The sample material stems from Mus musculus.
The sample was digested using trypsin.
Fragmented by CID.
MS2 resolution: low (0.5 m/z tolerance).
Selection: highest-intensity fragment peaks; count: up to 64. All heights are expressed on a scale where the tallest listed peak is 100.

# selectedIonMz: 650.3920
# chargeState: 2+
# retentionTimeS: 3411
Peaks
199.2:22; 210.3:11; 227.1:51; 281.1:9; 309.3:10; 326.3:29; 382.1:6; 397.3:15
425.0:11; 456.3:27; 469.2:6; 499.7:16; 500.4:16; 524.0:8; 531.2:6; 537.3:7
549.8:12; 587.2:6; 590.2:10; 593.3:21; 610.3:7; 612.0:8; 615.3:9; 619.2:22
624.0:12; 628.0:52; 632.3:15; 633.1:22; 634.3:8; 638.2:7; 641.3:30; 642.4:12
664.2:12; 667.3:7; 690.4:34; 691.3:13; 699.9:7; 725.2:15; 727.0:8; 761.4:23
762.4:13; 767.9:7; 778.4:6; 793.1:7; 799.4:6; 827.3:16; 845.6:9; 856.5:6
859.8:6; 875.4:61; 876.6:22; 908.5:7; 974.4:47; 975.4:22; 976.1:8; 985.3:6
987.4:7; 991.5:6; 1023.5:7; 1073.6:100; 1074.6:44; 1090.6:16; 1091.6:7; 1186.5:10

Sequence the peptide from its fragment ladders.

The precursor m/z of 650.3920 at charge 2+ translates to a neutral mass of 1298.769 Da.

y ions read from the C-terminal end; the starting point is water plus a proton (19.018):
y(n) 309.3: +290.3 = a gap that this step does not resolve
y(n) 456.3: +147.0 = F
y(n) 619.2: +162.9 = Y
y(n) 690.4: +71.2 = A
y(n) 761.4: +71.0 = A
y(n) 875.4: +114.0 = N
y(n) 974.4: +99.0 = V
y(n) 1073.6: +99.2 = V
y(n) 1186.5: +112.9 = L/I
MH+ - last y ion: 113.3 = L/I

b-ion ladder, read starting at the N-terminus, from a single proton (1.007):
b2 227.1: +226.1 = possibly E + P, or L/I + L/I
b3 326.3: +99.2 = V
b(n) 610.3: +284.0 = possibly F + H, or H + M(+15.99), or K/Q + R
b(n) 991.5: +381.2 = a gap that this step does not resolve
b(n) 1090.6: +99.1 = V
Beyond the last b ion, up to the whole peptide (MH+, less water): 191.2 = a gap that this step does not resolve

Reading, N- to C-terminus: LLVVNAAYFV{191.2} (unresolved stretches are given as masses). Leu and Ile weigh the same, so both are written L.

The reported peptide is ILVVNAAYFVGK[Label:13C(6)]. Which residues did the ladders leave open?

GK[Label:13C(6)] accounts for the 191.2 gap (calc. 191.137).
Peptide mass: 1298.769 Da (calculated).

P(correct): 0.99
Fragment matches:
- 309.3: y3 +VGK[Label:13C(6)]
- 456.3: y4 +F
- 619.2: y5 +Y
- 690.4: y6 +A
- 761.4: y7 +A
- 875.4: y8 +N
- 974.4: y9 +V
- 1073.6: y10 +V
- 537.3: y10^2
- 1186.5: y11 +L
- 227.1: b2 +IL
- 326.3: b3 +V
- 610.3: b6 +VNA
- 991.5: b9 +AYF
- 1090.6: b10 +V
- 593.3: b6-NH3
- 199.2: a2
- 397.3: a4
- 641.3: parent-H2O^2
- 691.3: y6 M+1
- 762.4: y7 M+1
- 876.6: y8 M+1
- 975.4: y9 M+1
- 1074.6: y10 M+1
- 1091.6: b10 M+1